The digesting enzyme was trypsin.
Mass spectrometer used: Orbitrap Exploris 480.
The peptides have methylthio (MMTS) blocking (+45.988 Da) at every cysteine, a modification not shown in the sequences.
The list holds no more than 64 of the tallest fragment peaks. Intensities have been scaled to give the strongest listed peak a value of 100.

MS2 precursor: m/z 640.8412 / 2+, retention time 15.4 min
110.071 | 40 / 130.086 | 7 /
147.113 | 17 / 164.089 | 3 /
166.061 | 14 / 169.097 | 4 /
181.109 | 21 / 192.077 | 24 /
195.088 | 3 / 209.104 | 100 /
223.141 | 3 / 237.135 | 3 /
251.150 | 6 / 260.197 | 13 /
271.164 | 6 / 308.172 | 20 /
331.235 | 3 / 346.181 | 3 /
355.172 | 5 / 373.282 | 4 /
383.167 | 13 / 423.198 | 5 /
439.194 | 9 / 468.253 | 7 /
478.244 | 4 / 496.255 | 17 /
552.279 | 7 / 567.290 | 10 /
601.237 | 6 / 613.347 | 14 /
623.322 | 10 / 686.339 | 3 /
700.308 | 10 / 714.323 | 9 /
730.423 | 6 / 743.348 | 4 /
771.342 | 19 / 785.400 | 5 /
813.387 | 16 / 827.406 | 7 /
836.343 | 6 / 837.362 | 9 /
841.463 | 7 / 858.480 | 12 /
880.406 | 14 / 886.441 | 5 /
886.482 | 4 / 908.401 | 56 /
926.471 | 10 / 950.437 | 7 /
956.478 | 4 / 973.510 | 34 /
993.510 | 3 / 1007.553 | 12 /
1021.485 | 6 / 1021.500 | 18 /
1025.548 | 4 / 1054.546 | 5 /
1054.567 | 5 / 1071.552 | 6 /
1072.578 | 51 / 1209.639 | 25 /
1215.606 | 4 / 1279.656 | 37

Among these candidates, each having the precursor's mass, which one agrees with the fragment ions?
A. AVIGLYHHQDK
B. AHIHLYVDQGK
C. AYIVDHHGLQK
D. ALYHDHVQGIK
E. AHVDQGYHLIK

Answer: E, AHVDQGYHLIK.

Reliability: 99%
Assigned peaks:
immonium H	110.071
y1-NH3	130.086
y1	147.113
a2	181.109
b2	209.104
internal HV	237.135
internal HL	251.150
y2	260.197
b3	308.172
y3	373.282
b4	423.198
y6	730.423
a7	743.348
b7	771.342
y7-NH3	841.463
y7	858.480
a8	880.406
b8	908.401
y8-NH3	956.478
y8	973.510
b9	1021.485
y9-H2O	1054.567
y9	1072.578
y10	1209.639